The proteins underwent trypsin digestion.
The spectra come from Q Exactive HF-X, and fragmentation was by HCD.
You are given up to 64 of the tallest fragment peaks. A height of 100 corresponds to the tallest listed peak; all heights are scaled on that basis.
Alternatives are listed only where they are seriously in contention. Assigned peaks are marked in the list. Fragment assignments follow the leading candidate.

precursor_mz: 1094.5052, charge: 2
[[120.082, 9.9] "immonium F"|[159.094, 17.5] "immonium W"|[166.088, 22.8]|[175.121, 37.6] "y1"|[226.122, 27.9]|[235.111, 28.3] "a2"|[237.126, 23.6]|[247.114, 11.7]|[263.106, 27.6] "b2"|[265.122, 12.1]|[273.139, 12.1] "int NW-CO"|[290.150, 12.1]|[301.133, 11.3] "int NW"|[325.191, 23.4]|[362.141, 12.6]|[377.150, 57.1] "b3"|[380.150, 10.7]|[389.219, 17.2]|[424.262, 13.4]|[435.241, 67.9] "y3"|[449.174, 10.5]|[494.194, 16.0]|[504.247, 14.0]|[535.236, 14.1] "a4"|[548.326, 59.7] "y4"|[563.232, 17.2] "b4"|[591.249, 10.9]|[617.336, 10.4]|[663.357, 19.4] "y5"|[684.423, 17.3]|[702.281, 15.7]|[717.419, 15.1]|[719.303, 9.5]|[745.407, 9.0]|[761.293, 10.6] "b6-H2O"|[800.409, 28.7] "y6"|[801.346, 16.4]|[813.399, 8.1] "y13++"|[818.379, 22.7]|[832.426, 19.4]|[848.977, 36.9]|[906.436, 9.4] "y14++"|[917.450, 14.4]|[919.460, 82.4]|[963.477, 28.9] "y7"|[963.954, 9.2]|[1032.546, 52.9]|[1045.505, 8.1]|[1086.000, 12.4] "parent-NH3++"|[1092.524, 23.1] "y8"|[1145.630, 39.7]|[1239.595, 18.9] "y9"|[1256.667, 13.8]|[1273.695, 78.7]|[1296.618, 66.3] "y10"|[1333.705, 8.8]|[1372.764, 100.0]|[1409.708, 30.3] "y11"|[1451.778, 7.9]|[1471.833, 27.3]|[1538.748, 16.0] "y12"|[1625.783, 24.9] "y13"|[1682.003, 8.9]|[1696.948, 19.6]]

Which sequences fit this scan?
DFNWSELGFEYHDLPYR [0.99]

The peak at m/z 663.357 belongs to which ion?
At m/z 663.357 the ion is y5, which denotes the last 5 residues (DLPYR), charge 1+.